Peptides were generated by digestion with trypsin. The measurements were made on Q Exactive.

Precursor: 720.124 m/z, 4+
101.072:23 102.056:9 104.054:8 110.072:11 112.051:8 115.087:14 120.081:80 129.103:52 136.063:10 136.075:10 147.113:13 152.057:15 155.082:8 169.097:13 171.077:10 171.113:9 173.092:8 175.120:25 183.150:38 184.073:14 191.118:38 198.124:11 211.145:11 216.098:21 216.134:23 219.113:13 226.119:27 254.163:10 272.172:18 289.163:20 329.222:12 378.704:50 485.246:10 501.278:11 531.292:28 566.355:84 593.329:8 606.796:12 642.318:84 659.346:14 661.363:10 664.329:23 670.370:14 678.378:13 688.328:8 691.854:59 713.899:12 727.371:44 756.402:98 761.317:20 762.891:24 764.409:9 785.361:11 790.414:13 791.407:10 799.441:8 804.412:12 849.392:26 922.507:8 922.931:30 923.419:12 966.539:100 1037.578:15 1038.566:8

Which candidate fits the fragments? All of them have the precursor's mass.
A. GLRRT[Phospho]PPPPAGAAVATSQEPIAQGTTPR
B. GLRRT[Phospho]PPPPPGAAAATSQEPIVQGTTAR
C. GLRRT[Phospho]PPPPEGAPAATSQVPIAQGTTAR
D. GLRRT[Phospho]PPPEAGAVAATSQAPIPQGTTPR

Option D. b and y ions matched: 6 for A, 3 for B, 3 for C and 16 for D.

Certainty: 99%
Annotation: 966.539 (y9), 756.402 (y7), 642.318 (b12^2+), 566.355 (b5-H3PO4), 691.854 (b13^2+), 378.704 (y7^2+), 727.371 (b14^2+), 183.150 (int. PI-CO), 531.292 (y5), 226.119 (int. PQ), 175.120 (y1), 762.891 (b15^2+), 664.329 (b5), 101.072 (imm Q), 216.098 (int. SQ), 272.172 (y2), 1037.578 (y10), 659.346 (y6), 678.378 (b14-H3PO4^2+), 169.097 (int. AP), 606.796 (b11^2+), 713.899 (b15-H3PO4^2+), 804.412 (b16-H2O^2+), 211.145 (int. PI), 198.124 (int. PQ-CO), 254.163 (y2-H2O), 485.246 (b14^3+), 102.056 (imm E), 171.113 (b2), 593.329 (b12-H3PO4^2+), 173.092 (int. AT), 155.082 (int. AT-H2O)